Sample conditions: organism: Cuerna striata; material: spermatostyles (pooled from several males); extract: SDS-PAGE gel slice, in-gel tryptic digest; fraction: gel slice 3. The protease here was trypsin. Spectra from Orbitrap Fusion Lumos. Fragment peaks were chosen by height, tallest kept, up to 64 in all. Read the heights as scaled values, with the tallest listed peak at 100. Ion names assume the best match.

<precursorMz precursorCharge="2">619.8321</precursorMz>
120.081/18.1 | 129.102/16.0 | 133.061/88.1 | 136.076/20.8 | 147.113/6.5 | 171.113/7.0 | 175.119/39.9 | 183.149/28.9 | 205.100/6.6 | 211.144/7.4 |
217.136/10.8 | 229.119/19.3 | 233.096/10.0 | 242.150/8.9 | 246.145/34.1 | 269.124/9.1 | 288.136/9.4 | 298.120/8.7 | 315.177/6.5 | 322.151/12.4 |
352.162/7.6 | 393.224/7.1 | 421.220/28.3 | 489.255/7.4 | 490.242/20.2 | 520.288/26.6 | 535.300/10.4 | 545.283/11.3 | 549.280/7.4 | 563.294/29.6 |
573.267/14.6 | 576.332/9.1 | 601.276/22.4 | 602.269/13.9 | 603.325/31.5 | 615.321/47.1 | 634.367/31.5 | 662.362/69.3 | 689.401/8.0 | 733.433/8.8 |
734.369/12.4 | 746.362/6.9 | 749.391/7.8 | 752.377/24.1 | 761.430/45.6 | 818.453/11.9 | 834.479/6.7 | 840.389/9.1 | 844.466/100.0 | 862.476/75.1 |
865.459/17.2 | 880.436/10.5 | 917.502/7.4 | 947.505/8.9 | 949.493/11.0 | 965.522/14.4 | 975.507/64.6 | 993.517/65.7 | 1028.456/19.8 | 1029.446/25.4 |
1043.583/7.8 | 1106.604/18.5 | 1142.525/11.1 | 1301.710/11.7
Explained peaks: y1 +N at 133.061, y2 +L at 246.145, b3 +AGL at 242.150, b6 +PSH at 563.294, b7 +V at 662.362, b8 +V at 761.430, b9 +T at 862.476, b10 +M at 993.517, b11 +L at 1106.604, y2-NH3 at 229.119, b6-H2O at 545.283, b9-H2O at 844.466, b10-H2O at 975.507, a6 at 535.300, a7 at 634.367, a8 at 733.433, a9 at 834.479, a10 at 965.522, internal-GL at 171.113, internal-LP-CO at 183.149, internal-TM-CO at 205.100, internal-LP at 211.144, internal-TM at 233.096, internal-PSH at 322.151, internal-PSHV at 421.220, internal-PSHVV at 520.288
Best candidate: AGLPSHVVTMLN - near certain, 99%
Molecular formula: C54H91N15O16S | Share of listed intensity explained: 60% | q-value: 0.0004 | Protein: Citrate synthase (g.23397, A0A1B6FW63) | Specificity: one end was not made by the enzyme | Stretches of unproven order: A1-L3, P4-H6